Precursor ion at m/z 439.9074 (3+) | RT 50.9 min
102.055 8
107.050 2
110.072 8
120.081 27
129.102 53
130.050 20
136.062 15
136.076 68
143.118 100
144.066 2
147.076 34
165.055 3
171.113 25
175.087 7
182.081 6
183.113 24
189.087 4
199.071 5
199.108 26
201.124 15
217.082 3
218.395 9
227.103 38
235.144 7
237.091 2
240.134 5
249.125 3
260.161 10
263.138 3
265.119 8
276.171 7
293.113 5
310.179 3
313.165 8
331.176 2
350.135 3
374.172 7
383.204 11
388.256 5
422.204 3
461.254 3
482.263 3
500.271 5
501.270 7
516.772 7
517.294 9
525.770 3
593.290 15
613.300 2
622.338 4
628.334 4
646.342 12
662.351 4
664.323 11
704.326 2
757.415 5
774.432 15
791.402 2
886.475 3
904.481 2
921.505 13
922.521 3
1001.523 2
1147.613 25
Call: AVPEFKEEKLQ, probability 99%
Modifications: none; Precursor error: +2.1 ppm; Matched intensity: 56%; Backbone bonds with an ion: 9 of 10; Precursor neutral mass: 1316.700 Da; Stretches of unproven order: A1-V2
Peak identities: 102.055: E immonium, 120.081: F immonium, 130.050: y1-NH3, 143.118: a2, 147.076: y1, 171.113: b2, 199.108: int(PE-CO), 227.103: int(PE), 260.161: y2, 276.171: int(FK), 374.172: int(PEF), 383.204: y9³⁺, 388.256: y3, 461.254: y7²⁺, 500.271: y4-NH3, 516.772: y8-H2O²⁺, 517.294: y4, 525.770: y8²⁺, 628.334: y5-H2O, 646.342: y5, 757.415: y6-NH3, 774.432: y6, 904.481: y7-NH3, 921.505: y7, 1147.613: y9

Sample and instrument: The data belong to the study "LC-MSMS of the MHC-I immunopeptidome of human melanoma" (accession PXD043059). The sample derives from Homo sapiens. Conditions of this sample: extract: MHC class I immunoprecipitated peptides. These peptides were analyzed without prior protease digestion. Instrument for these spectra: orbitrap.